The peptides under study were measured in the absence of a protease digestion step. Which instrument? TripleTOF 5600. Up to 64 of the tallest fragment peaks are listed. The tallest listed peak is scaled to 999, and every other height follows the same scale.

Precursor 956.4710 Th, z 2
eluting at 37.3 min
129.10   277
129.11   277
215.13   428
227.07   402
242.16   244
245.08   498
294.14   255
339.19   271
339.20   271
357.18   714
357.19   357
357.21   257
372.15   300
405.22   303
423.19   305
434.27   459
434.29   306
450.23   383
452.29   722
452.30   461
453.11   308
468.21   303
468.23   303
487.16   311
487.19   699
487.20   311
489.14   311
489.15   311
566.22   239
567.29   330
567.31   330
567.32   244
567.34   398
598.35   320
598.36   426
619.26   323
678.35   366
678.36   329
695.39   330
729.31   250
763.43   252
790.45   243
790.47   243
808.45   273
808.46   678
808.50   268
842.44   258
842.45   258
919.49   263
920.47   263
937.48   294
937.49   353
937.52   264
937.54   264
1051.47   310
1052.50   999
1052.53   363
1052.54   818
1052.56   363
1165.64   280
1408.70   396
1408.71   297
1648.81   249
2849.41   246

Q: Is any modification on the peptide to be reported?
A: Yes, record cyclisation to pyroglutamate on the N-terminus.

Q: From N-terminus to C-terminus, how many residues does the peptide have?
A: Residue count: 16.

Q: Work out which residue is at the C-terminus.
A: D (aspartate).

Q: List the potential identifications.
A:
1) [-17.0265]-QVKIDQIEDLQDQLED (confidence 99%)

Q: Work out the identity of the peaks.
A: 619.26 is y5, 339.20 is b3, 452.29 is b4, 567.32 is b5, 695.39 is b6, 808.46 is b7, 937.49 is b8, 1052.53 is b9, 1165.64 is b10, 1408.70 is b12, 245.08 is y2-H2O, 487.20 is y4-NH3, 729.31 is y6-H2O, 842.44 is y14-H2O++, 434.27 is b4-H2O, 678.35 is b6-NH3, 790.45 is b7-H2O, 919.49 is b8-H2O, 920.47 is b8-NH3, 357.18 is int(IDQ), 357.21 is int(KID), 372.15 is int(QDQ)

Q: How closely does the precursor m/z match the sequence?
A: That is an error of +8.6 ppm, since the calculated m/z is 956.4627.